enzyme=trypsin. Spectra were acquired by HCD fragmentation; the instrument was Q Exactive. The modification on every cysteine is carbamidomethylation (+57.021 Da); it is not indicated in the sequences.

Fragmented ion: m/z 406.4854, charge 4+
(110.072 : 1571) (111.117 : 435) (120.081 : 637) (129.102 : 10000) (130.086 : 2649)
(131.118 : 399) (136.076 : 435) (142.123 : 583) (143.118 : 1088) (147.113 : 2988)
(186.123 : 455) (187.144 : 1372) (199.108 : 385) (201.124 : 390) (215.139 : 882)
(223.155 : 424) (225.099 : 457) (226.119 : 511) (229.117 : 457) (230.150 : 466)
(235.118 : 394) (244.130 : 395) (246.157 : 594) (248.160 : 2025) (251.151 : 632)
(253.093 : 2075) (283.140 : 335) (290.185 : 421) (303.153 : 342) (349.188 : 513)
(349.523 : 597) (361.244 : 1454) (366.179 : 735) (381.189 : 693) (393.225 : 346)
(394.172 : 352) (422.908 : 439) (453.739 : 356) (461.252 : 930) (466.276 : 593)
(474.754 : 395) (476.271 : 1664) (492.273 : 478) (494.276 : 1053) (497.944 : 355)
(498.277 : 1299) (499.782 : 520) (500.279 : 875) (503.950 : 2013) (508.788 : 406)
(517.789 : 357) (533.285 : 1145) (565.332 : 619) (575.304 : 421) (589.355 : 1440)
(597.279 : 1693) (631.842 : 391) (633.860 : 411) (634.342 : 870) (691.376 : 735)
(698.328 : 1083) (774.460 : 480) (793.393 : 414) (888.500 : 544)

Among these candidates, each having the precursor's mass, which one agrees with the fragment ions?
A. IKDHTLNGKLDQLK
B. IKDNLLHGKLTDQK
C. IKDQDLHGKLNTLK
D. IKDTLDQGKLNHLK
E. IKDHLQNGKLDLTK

Pick E, IKDHLQNGKLDLTK.

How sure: 99%
Fragment annotation:
| m/z | ion |
|---|---|
| 110.07 | immonium H |
| 129.10 | y1-H2O |
| 130.09 | y1-NH3 |
| 147.11 | y1 |
| 186.12 | int. GK |
| 187.14 | int. LT-CO |
| 201.12 | int. LD-CO |
| 215.14 | int. LT |
| 223.16 | int. HL-CO |
| 225.10 | int. DH-CO |
| 229.12 | int. LD |
| 230.15 | y2-H2O |
| 244.13 | int. KD |
| 248.16 | y2 |
| 251.15 | int. HL |
| 253.09 | int. DH |
| 361.24 | y3 |
| 366.18 | int. DHL |
| 381.19 | int. KDH |
| 422.91 | y11 3+ |
| 453.74 | b8 2+ |
| 461.25 | y12 3+ |
| 466.28 | a4 |
| 476.27 | y4 |
| 494.28 | b4 |
| 499.78 | y9-H2O 2+ |
| 500.28 | y9-NH3 2+ |
| 503.95 | y13 3+ |
| 508.79 | y9 2+ |
| 517.79 | b9 2+ |
| 565.33 | y10 2+ |
| 589.36 | y5 |
| 631.84 | b11 2+ |
| 633.86 | y11 2+ |
| 691.38 | y12 2+ |